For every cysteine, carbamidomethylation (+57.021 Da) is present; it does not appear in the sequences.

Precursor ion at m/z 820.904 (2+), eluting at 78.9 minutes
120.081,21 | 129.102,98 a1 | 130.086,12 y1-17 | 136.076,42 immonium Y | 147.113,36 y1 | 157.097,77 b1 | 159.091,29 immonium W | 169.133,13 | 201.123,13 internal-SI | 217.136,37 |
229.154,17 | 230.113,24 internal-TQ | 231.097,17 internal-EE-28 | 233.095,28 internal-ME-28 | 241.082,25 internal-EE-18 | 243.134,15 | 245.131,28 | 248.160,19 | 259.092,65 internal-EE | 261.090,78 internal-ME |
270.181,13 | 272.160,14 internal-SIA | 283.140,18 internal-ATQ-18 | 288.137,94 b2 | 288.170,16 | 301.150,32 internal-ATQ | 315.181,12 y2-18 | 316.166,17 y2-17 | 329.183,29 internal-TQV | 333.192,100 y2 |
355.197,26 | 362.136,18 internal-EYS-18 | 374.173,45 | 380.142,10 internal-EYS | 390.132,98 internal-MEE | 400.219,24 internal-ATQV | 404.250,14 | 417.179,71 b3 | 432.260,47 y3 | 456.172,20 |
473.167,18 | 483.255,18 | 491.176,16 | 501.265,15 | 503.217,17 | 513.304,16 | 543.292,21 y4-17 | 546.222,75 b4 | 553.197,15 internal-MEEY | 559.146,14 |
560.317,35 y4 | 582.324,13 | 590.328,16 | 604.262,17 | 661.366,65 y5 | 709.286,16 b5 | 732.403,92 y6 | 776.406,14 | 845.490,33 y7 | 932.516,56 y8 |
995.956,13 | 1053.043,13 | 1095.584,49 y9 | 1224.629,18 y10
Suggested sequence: (carb)-LMEEYSIATQVWK [confident]
Formula: C74H113N17O23S; Share of listed intensity explained: 77%; Protein: AMP deaminase 2 (AMPD2, Q01433); Species: Homo sapiens; Neutral mass: 1639.793 Da

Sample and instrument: The sample material stems from Homo sapiens. Conditions of this sample: clinical group: histologically normal; time: adult; material: CD4+ T cells; extract: basic reversed-phase peptide fractionation; method: basic reversed-phase fractionation, LTQ Orbitrap Elite; fraction: 18. Note that fragmentation was by HCD.